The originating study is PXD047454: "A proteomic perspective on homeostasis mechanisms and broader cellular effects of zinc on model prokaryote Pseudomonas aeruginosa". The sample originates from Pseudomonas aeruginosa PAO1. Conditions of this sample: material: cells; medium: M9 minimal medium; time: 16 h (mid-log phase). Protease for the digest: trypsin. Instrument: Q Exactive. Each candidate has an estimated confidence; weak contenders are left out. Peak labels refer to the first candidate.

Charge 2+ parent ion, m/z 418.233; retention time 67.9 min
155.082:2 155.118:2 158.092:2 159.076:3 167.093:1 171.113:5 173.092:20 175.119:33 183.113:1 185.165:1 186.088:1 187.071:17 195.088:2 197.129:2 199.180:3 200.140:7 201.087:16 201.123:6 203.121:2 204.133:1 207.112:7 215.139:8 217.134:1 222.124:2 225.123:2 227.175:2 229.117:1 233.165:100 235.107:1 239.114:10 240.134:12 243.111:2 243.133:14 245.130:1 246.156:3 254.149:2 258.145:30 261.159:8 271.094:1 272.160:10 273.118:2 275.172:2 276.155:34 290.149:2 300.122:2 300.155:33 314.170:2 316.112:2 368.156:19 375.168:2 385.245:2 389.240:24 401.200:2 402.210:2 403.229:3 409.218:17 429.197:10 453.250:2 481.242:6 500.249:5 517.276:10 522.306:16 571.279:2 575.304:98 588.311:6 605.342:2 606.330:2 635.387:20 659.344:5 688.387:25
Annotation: y2 +EK at 276.16; y3 +I at 389.24; y5 +GE at 575.30; y6 +I at 688.39; b2 +FI at 261.16; y2-H2O at 258.15; a2 at 233.17; int(GE-CO) at 159.08; int(IG) at 171.11; int(GE) at 187.07; int(EI-CO) at 215.14; int(EI-H2O) at 225.12; int(EI) at 243.13; int(IGE) at 300.16; int(GEIE) at 429.20
Peptide: FIGEIEK (confidence 0.80)